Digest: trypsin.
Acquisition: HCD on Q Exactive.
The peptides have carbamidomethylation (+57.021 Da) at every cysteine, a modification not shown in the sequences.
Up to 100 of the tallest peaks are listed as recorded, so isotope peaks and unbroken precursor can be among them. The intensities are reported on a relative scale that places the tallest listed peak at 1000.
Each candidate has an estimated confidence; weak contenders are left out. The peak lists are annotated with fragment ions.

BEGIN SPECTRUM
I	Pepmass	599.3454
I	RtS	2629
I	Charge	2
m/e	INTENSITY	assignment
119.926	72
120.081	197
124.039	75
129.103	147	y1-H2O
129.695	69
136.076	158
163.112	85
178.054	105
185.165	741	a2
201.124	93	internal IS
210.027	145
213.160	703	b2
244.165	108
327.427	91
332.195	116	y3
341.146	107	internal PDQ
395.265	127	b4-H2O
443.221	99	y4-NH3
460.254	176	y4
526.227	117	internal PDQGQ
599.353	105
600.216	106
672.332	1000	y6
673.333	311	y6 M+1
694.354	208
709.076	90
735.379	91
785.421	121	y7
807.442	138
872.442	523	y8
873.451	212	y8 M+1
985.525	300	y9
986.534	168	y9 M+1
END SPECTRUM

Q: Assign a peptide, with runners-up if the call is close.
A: VLISLPDQGQK - 99%

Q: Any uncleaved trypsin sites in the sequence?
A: Missed sites: 0.

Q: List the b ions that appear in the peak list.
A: b2.

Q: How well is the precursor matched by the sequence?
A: m/z (calc) = 599.3455; error = -0.2 ppm.